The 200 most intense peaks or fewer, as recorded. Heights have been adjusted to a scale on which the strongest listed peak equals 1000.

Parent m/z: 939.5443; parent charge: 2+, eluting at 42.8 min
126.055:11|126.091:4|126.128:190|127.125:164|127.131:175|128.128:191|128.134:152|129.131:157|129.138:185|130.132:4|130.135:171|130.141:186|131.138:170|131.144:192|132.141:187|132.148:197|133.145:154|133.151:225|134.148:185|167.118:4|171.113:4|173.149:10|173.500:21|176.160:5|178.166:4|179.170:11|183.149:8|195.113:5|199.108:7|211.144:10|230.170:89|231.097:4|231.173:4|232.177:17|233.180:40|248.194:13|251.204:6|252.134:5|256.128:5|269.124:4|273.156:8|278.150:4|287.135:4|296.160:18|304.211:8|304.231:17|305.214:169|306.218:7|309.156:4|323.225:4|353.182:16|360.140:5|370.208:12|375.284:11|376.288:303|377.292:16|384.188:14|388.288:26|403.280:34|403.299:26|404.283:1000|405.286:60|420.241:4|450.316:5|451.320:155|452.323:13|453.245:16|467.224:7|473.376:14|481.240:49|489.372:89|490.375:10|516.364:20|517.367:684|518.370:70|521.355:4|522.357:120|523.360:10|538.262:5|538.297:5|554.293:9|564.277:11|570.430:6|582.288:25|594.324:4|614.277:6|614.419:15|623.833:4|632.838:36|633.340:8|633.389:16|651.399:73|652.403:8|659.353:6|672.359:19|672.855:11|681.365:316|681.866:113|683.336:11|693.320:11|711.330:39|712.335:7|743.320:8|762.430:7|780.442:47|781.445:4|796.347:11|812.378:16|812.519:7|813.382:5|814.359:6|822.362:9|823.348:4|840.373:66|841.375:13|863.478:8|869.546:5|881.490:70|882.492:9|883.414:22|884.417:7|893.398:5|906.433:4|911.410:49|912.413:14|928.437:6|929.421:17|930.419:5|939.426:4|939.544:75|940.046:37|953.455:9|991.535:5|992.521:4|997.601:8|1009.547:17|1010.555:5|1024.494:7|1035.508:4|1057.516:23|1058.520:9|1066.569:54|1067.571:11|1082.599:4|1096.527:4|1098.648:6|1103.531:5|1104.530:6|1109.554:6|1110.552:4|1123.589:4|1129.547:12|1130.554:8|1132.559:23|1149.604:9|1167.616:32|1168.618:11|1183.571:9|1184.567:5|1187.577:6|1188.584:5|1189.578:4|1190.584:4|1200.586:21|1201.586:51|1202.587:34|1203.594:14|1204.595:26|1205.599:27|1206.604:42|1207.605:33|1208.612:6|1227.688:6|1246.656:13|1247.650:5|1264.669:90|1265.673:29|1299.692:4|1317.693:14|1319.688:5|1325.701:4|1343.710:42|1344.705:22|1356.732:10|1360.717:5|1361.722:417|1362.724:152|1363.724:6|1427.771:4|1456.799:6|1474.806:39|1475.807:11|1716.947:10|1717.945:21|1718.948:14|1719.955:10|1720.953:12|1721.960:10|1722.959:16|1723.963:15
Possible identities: {"(tmtpro)-VIPPTGQTEEAK(tmtpro)": "high"}
Elemental formula: C71[13C]14H142N16[15N]4O26 | Mass error: -0.8 ppm | Share of listed intensity explained: 85% | Bond coverage: 11 of 11 | Taxon: Rattus norvegicus
Peak identities: 126.128 reporter | 127.125 reporter | 127.131 reporter | 128.128 reporter | 128.134 reporter | 129.131 reporter | 129.138 reporter | 130.132 reporter | 130.135 reporter | 130.141 reporter | 131.138 reporter | 131.144 reporter | 132.141 reporter | 132.148 reporter | 133.145 reporter | 133.151 reporter | 134.148 reporter | 167.118 int(PP-CO) | 171.113 int(PT-CO) | 183.149 int(IP-CO) | 195.113 int(PP) | 199.108 int(PT) | 211.144 int(IP) | 231.097 int(TE) | 256.128 int(PTG) | 269.124 int(TGQ-H2O) | 278.150 int(PPT-H2O) | 287.135 int(TGQ) | 296.160 int(PPT) | 305.214 cleaved tag | 306.218 cleaved tag 13C | 353.182 int(PPTG) | 360.140 int(TEE) | 376.288 a1+ | 377.292 a1+ 13C | 384.188 int(PTGQ) | 404.283 b1+ | 405.286 b1+ 13C | 451.320 y1+ | 452.323 y1+ 13C | 481.240 int(PPTGQ) | 489.372 a2+ | 490.375 a2+ 13C | 517.367 b2+ | 518.370 b2+ 13C | 522.357 y2+ | 523.360 y2+ 13C | 582.288 int(PPTGQT) | 614.277 int(PTGQTE) | 614.419 b3+ | 623.833 y9-H2O++ | 632.838 y9++ | 633.340 y9++ 13C | 633.389 y3-H2O+ | 651.399 y3+ | 652.403 y3+ 13C | 672.359 y10-H2O++ | 672.855 y10-H2O++ 13C | 681.365 y10++ | 681.866 y10++ 13C | 762.430 y4-H2O+ | 780.442 y4+ | 781.445 y4+ 13C | 812.519 b5+ | 863.478 y5-H2O+ | 869.546 b6+ | 881.490 y5+ | 882.492 y5+ 13C | 939.544 prec++ | 940.046 prec++ 13C | 991.535 y6-H2O+ | 992.521 y6-NH3+ | 997.601 b7+ | 1009.547 y6+ | 1010.555 y6+ 13C | 1066.569 y7+ | 1067.571 y7+ 13C | 1098.648 b8+ | 1149.604 y8-H2O+ | 1167.616 y8+ | 1168.618 y8+ 13C | 1227.688 b9+ | 1246.656 y9-H2O+ | 1247.650 y9-H2O+ 13C | 1264.669 y9+ | 1265.673 y9+ 13C | 1343.710 y10-H2O+ | 1344.705 y10-H2O+ 13C | 1356.732 b10+ | 1361.722 y10+ | 1362.724 y10+ 13C | 1363.724 y10+ 13C2 | 1427.771 b11+ | 1456.799 y11-H2O+ | 1474.806 y11+ | 1475.807 y11+ 13C

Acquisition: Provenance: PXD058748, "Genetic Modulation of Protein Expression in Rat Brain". Taxonomy: Rattus norvegicus. Sample details: material: whole brain. The enzyme used for digestion was trypsin. MS2 spectra: HCD, acquired on Orbitrap Fusion.